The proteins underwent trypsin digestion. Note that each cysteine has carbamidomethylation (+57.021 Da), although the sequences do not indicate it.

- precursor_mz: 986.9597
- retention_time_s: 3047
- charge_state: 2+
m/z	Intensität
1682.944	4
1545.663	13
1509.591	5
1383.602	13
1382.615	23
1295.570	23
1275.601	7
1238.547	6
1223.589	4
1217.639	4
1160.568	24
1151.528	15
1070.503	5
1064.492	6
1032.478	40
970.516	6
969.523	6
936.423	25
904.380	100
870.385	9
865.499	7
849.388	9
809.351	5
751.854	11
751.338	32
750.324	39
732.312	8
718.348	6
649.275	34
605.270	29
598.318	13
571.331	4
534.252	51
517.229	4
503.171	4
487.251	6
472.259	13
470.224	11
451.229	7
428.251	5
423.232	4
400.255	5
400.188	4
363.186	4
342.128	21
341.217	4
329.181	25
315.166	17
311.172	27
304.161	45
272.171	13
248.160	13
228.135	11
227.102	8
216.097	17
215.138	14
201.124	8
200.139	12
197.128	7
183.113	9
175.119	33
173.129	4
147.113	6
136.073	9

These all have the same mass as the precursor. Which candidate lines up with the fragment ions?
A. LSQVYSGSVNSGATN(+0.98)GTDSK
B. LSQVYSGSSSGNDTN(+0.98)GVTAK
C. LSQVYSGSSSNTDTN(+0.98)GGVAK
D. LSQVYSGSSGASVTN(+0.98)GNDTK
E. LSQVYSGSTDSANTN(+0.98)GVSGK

LSQVYSGSSGASVTN(+0.98)GNDTK, listed as D.

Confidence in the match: confident
Peak identities: 147.113 is y1+, 173.129 is a2+, 183.113 is b2-H2O+, 201.124 is b2+, 216.097 is SGA internal, 248.160 is y2+, 311.172 is b3-H2O+, 315.166 is SQV internal, 329.181 is b3+, 363.186 is y3+, 400.255 is a4+, 428.251 is b4+, 517.229 is y5-NH3+, 534.252 is y5+, 649.275 is y6+, 718.348 is b7-NH3+, 732.312 is y7-H2O+, 750.324 is y7+, 849.388 is y8+, 936.423 is y9+, 1064.492 is y11+, 1151.528 is y12+, 1223.589 is b13+, 1238.547 is y13+, 1295.570 is y14+, 1382.615 is y15+, 1545.663 is y16+